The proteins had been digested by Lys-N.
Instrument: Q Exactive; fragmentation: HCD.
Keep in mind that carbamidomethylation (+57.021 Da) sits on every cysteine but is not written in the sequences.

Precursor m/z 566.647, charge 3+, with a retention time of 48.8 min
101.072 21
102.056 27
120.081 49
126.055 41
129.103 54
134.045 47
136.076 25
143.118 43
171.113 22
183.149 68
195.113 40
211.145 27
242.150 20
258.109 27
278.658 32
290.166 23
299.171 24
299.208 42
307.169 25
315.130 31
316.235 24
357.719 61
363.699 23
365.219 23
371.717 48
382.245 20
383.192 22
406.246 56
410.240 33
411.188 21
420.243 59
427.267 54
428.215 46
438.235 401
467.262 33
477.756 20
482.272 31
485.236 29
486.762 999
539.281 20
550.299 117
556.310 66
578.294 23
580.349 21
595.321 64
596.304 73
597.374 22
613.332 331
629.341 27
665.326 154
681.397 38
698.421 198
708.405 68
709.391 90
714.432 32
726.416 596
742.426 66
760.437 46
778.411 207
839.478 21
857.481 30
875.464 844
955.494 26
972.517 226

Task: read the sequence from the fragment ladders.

The precursor ion at m/z 566.647 carries charge 3+, so its neutral mass is 1696.919 Da.

Reading the y ions from the C-terminus, with water plus a proton (19.018) as the start:
y1 134.045: +115.027 = D
y? 550.299: +416.254 = residues not identified by this step
y? 665.326: +115.027 = D
y? 778.411: +113.085 = L/I
y? 875.464: +97.053 = P
y? 972.517: +97.053 = P
Remainder from the last y ion to MH+: 725.41 = residues not identified by this step

b ladder from the N-terminus, baseline proton = 1.007:
b? 299.208: +298.201 = residues not identified by this step
b? 427.267: +128.059 = Q
b? 556.310: +129.043 = E
b? 613.332: +57.022 = G
b? 726.416: +113.084 = L/I

These singly charged ions give only part of the sequence: {298.201}QEGLPPLD{416.254}D. L stands for leucine or isoleucine, which have the same mass.

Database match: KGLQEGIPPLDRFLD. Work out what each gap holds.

298.201 = KGL (calculated 298.200)
416.254 = RFL (calculated 416.254)
Calculated mass 1696.915 Da; observed 1696.919 Da.

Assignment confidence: firm
Identified fragments: [(101.072, "Q immonium"), (102.056, "E immonium"), (120.081, "F immonium"), (134.045, "y1"), (143.118, "int(GL-CO)"), (171.113, "int(GL)"), (183.149, "int(IP-CO)"), (195.113, "int(PP)"), (211.145, "int(IP)"), (242.150, "int(LQ)"), (258.109, "int(QE)"), (278.658, "b5++"), (299.171, "int(GLQ)"), (299.208, "b3"), (307.169, "b6++"), (315.130, "int(QEG)"), (365.219, "int(GIPP)"), (410.240, "b4-NH3"), (427.267, "b4"), (428.215, "int(GLQE)"), (438.235, "y7++"), (477.756, "y8-H2O++"), (482.272, "int(PLDR)"), (486.762, "y8++"), (539.281, "b5-NH3"), (550.299, "y4"), (556.310, "b5"), (595.321, "b6-H2O"), (596.304, "b6-NH3"), (613.332, "b6"), (629.341, "int(PLDRF)"), (665.326, "y5"), (698.421, "a7"), (708.405, "b7-H2O"), (709.391, "b7-NH3"), (726.416, "b7"), (742.426, "int(PLDRFL)"), (778.411, "y6"), (875.464, "y7"), (955.494, "y8-NH3"), (972.517, "y8")]